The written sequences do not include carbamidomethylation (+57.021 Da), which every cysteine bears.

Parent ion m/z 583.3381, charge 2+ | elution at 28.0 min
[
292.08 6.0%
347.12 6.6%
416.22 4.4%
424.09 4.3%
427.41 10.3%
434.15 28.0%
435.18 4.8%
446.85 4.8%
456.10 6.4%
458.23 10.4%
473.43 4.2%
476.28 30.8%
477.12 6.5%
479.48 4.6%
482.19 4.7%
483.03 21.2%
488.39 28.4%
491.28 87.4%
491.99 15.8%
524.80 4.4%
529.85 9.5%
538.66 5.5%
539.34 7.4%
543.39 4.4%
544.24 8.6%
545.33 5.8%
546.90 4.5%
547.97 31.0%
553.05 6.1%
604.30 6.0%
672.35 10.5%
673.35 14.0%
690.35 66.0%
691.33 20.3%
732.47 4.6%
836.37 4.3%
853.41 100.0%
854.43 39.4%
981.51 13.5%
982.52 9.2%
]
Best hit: AIKYQKSRTA
Estimated confidence: 99%
Chemical formula: C51H88N16O15
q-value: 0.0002
Observed mass: 1164.662 Da
Order not shown by the fragments: T9-A10
Fragment assignments: 347.12 (y3), 434.15 (y4), 690.35 (y6), 853.41 (y7), 427.41 (y7++), 981.51 (y8), 491.28 (y8++), 547.97 (y9++), 476.28 (b4), 604.30 (b5), 732.47 (b6), 488.39 (b8++), 416.22 (y4-H2O), 544.24 (y5-H2O), 672.35 (y6-H2O), 673.35 (y6-NH3), 836.37 (y7-NH3), 482.19 (y8-H2O++), 458.23 (b4-H2O), 435.18 (y4 isotope), 477.12 (b4 isotope), 691.33 (y6 isotope), 854.43 (y7 isotope), 982.52 (y8 isotope)

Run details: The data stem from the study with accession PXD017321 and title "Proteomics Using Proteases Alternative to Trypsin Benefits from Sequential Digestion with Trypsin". Sample from Schizosaccharomyces pombe OY26. Experimental condition: strain: oy26; material: whole cell lysate; extract: in-gel digest with GluC. Digestion enzyme: Glu-C. The spectra come from LTQ Orbitrap Elite, and fragmentation was by CID. Fragment m/z values are accurate only to about 0.5.